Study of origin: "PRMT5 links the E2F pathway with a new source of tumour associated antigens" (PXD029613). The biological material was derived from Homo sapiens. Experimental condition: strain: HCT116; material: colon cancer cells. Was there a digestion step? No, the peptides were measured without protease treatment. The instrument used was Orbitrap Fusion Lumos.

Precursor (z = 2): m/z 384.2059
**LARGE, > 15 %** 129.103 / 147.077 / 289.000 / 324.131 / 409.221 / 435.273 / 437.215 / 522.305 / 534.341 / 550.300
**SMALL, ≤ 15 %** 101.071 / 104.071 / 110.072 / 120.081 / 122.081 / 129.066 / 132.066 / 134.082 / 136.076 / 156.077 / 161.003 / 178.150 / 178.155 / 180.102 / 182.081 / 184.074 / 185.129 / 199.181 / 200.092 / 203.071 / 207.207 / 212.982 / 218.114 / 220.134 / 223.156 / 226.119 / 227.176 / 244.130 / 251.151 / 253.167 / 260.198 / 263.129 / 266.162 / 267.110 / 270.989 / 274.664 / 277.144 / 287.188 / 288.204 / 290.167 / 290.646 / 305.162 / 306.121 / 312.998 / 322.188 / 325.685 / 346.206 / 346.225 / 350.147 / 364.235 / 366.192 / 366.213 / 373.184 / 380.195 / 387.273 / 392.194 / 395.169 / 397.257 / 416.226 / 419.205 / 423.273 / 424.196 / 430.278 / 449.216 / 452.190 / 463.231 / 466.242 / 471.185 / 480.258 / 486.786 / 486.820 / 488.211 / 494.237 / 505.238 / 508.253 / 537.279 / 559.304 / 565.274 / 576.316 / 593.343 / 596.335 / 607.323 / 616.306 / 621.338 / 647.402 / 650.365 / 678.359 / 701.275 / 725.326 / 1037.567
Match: GEHIIAGA
Estimated confidence: 0.95
Could also be: none
Chemical formula: C33H54N10O11
Monoisotopic mass: 766.3974 Da
Bonds covered: 5 of 7
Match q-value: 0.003
From protein: Elongation factor 2 (EEF2, P13639)
Position in protein: 542-549
Observed mass: 766.397 Da
Peak identities:
110.072  imm H
129.066  y2-H2O
147.077  y2
218.114  y3
306.121  b3-H2O
324.131  b3
364.235  int(HII)
380.195  int(EHI)
409.221  a4
419.205  b4-H2O
435.273  int(HIIA)
437.215  b4
522.305  a5
550.300  b5
593.343  a6
621.338  b6
650.365  a7
678.359  b7